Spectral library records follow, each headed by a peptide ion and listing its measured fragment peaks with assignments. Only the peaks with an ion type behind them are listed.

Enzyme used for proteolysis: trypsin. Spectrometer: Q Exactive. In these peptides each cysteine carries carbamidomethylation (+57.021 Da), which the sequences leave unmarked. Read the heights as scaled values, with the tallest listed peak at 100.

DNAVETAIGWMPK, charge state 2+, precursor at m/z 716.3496
```
102.055, 2 = Imm-E
104.053, 5 = Imm-M
129.102, 19 = y1-18
130.086, 8 = y1-17
143.118, 5 = int. AV-28
147.113, 15 = y1
171.112, 5 = int. AV
186.086, 3 = int. NA
202.082, 9 = a2
212.066, 11 = b2-18
213.050, 9 = b2-17
226.154, 10 = y2-18
230.076, 100 = b2
244.109, 10 = int. GW
244.165, 50 = y2
273.118, 5 = a3
283.103, 4 = b3-18
284.087, 2 = b3-17
301.113, 57 = b3
343.198, 2 = int. TAIG
357.192, 4 = y3-18
375.205, 19 = y3
400.181, 4 = b4
618.303, 12 = y5
731.388, 5 = y6
802.431, 2 = y7
903.468, 8 = y8
1014.496, 2 = y9-18
1032.520, 15 = y9
1131.590, 3 = y10
```
Chance of being right: 0.99

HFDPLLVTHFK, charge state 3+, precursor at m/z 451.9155
```
110.071, 74 = Imm-H
120.080, 27 = Imm-F
129.102, 77 = y1-18
130.086, 27 = y1-17
147.112, 36 = y1
173.128, 9 = int. VT-28
183.112, 7 = int. VT-18
201.123, 100 = int. VT
239.113, 16 = int. TH
257.139, 13 = a2
285.134, 33 = b2
294.182, 13 = y2
320.172, 2 = int. VTH-18
326.171, 3 = int. DPL
338.182, 4 = int. VTH
382.150, 42 = b3-18
386.182, 6 = int. THF
400.161, 41 = b3
431.240, 7 = y3
485.248, 3 = int. VTHF
497.216, 24 = b4
532.287, 13 = y4
582.302, 8 = a5
610.298, 18 = b5
631.359, 17 = y5
744.436, 10 = y6
```
Chance of being right: 0.99

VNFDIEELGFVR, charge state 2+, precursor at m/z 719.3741
```
102.055, 25 = Imm-E
120.081, 62 = Imm-F
158.092, 8 = y1-17
175.120, 51 = y1
186.124, 6 = a2
197.093, 31 = b2-17
201.123, 12 = int. DI-28
214.119, 70 = b2
229.118, 9 = int. DI
234.124, 7 = int. NF-28
243.131, 7 = int. IE
262.118, 14 = int. NF
344.159, 7 = b3-17
377.147, 16 = int. NFD
478.276, 10 = y4
591.361, 43 = y5
849.451, 100 = y7
962.523, 77 = y8
1077.552, 32 = y9
1224.613, 56 = y10
```
Chance of being right: 0.99